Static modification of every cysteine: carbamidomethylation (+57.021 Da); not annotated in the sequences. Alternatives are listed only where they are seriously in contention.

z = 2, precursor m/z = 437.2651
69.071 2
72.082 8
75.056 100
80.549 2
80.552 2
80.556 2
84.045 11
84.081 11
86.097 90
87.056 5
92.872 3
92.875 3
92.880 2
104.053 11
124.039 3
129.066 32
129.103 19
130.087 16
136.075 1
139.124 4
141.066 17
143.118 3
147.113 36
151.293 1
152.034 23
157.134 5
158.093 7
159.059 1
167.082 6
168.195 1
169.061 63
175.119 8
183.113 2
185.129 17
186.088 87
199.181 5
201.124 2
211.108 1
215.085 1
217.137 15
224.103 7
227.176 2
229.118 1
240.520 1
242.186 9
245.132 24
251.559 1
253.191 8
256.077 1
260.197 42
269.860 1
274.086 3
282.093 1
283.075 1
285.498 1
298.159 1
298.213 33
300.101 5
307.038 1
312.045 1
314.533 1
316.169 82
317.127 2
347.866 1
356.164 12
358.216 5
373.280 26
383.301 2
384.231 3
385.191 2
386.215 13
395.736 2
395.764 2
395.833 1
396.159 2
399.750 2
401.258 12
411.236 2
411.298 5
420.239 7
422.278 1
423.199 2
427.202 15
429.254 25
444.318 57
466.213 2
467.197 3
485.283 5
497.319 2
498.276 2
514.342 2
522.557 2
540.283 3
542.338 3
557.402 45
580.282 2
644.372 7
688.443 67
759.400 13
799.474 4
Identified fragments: 86.097 = L/I immonium, 186.088 = b2, 316.169 = MLA internal, 688.443 = y6, 169.061 = b2-NH3, 444.318 = y4, 557.402 = y5, 260.197 = y2, 147.113 = y1, 298.213 = LAL internal, 373.280 = y3, 429.254 = MLAL internal, 245.132 = ML internal, 129.103 = y1-H2O, 185.129 = LA internal, 130.087 = y1-NH3, 217.137 = ML-CO internal, 84.081 = K-NH3 immonium, 104.053 = M immonium, 84.045 = Q-NH3 immonium, 242.186 = y2-H2O, 158.093 = a2, 300.101 = b3-NH3, 199.181 = LL-CO internal, 411.298 = LALL internal, 157.134 = LA-CO internal, 799.474 = y7-NH3, 227.176 = LL internal, 317.127 = b3
Candidate sequences:
1) GQMLALLK | 99%
PTMs: none
Monoisotopic mass: 872.5154 Da
Precursor mass error: +0.3 ppm
Bonds covered: 6 of 7
Order taken from the database: G1-Q2

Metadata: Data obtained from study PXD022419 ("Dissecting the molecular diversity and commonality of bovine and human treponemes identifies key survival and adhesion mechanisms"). Conditions of this sample: organism: Treponema phagedenis; material: cell pellet. Digestion protease: trypsin. Acquired on Q Exactive.